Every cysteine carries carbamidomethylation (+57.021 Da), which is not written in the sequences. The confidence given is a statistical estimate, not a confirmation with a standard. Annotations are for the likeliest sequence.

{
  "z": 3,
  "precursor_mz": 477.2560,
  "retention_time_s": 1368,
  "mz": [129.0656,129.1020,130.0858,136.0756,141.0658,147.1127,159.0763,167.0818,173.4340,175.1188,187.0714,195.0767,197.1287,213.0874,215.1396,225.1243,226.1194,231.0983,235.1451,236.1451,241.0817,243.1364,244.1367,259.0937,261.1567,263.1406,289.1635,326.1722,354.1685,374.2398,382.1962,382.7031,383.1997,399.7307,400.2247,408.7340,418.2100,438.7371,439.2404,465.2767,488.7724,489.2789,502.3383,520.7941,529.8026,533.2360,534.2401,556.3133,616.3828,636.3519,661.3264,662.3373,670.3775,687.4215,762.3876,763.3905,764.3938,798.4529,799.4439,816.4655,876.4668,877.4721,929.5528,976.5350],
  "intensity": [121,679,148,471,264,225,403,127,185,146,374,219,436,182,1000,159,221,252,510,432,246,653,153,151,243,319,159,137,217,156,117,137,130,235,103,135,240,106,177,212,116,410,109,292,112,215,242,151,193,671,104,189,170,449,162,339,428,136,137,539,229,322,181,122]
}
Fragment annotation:
* 147.1127 = y1
* 261.1567 = y2
* 374.2398 = y3
* 502.3383 = y4
* 616.3828 = y5
* 687.4215 = y6
* 816.4655 = y7
* 408.7340 = y7 2+
* 929.5528 = y8
* 465.2767 = y8 2+
* 529.8026 = y9 2+
* 259.0937 = b2
* 129.1020 = y1-H2O
* 130.0858 = y1-NH3
* 798.4529 = y7-H2O
* 799.4439 = y7-NH3
* 399.7307 = y7-H2O 2+
* 400.2247 = y7-NH3 2+
* 520.7941 = y9-H2O 2+
* 241.0817 = b2-H2O
* 354.1685 = b3-H2O
* 231.0983 = a2
Matches:
#1 EEIEIEANKINK	secure, 99%
Error: +0.1 ppm; Bonds covered: 10 of 11; Source protein: Riboflavin biosynthesis protein RibBA (ribA, D5RAX5); Protein positions: 371-382

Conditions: The specimen is from Fusobacterium nucleatum subsp. nucleatum ATCC 23726. Sample details: strain: ATCC 23726. Enzyme used for proteolysis: trypsin. Acquired on Orbitrap Fusion with HCD.